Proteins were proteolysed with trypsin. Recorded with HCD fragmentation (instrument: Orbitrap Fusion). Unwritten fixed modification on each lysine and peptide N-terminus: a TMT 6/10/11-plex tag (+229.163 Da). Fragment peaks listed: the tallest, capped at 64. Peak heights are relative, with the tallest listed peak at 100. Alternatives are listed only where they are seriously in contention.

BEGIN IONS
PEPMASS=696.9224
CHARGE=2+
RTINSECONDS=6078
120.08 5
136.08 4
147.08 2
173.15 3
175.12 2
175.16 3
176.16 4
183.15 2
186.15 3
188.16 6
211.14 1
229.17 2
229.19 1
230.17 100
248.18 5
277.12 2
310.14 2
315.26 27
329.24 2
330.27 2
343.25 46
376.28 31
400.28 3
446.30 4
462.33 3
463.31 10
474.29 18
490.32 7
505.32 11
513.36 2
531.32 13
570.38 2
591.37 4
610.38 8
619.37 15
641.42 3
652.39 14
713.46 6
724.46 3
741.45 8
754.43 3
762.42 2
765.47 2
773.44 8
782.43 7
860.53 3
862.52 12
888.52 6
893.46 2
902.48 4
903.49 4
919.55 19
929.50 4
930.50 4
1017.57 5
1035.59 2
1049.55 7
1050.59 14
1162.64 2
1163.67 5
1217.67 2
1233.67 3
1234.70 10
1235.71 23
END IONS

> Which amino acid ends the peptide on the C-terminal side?
Lysine, i.e. K.

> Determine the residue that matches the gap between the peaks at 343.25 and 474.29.
Peak-to-peak difference 131.04; matches methionine (M), residue mass 131.04.

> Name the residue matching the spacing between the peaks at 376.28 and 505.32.
The spacing of 129.04 matches glutamate (E), whose residue mass is 129.04.

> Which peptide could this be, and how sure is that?
LMGPLFEK
Certainty: 99%

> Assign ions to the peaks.
376.28 -> y_1, 505.32 -> y_2, 652.39 -> y_3, 765.47 -> y_4, 862.52 -> y_5, 919.55 -> y_6, 1050.59 -> y_7, 343.25 -> b_1, 474.29 -> b_2, 531.32 -> b_3, 741.45 -> b_5, 888.52 -> b_6, 1017.57 -> b_7, 315.26 -> a_1, 446.30 -> a_2, 713.46 -> a_5, 860.53 -> a_6, 183.15 -> PL-CO internal, 211.14 -> PL internal, 277.12 -> FE internal, 120.08 -> imm F, 230.17 -> whole tag
Further peaks fit a co-eluting peptide: LFEYFSK, charge 2, m/z 696.40; its peaks: 463.31 -> y_2, 490.32 -> b_2, 610.38 -> y_3, 619.37 -> b_3, 773.44 -> y_4, 782.43 -> b_4, 902.48 -> y_5, 929.50 -> b_5, 1049.55 -> y_6